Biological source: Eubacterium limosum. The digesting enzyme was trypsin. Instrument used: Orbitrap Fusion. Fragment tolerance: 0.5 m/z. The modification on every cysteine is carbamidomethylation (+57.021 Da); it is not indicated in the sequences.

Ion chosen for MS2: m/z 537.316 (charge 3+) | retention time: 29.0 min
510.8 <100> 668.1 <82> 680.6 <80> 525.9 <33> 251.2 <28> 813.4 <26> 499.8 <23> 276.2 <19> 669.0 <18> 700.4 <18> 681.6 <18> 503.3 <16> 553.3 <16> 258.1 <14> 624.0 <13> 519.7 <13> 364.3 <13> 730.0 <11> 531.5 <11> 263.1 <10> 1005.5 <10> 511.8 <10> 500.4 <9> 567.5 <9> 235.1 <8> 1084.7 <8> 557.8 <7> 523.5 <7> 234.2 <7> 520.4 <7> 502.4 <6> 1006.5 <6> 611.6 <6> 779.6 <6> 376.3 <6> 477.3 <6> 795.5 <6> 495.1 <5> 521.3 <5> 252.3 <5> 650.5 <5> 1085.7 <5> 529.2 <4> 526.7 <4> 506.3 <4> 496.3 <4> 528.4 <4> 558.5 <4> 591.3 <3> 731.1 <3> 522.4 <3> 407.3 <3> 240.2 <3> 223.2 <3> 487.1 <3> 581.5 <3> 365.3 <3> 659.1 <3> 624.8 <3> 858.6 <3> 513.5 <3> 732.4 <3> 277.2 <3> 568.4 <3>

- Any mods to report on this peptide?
  No, none to report.

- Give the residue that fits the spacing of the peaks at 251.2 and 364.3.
  A gap of 113.1 fits leucine or isoleucine (L/I), residue mass 113.1.

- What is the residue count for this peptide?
  Length: 14 residues.

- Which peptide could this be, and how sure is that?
  LHLIKPLGFSLDEK
Conf.: firm

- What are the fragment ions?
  [(510.8, "b_9++"), (668.1, "b_12++"), (680.6, "y_12++"), (251.2, "b_2"), (499.8, "y_13+++"), (276.2, "y_2"), (503.3, "y_9++"), (258.1, "y_2-H2O"), (624.0, "y_11++"), (364.3, "b_3"), (531.5, "parent-H2O+++"), (1005.5, "y_9"), (567.5, "y_10++"), (1006.5, "y_9 isotope"), (477.3, "b_4"), (795.5, "y_7"), (591.3, "y_5"), (223.2, "a_2"), (365.3, "b_3 isotope"), (732.4, "b_13++")]

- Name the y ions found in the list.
  y2, y5, y7, y9, y10, y11, y12 and y13.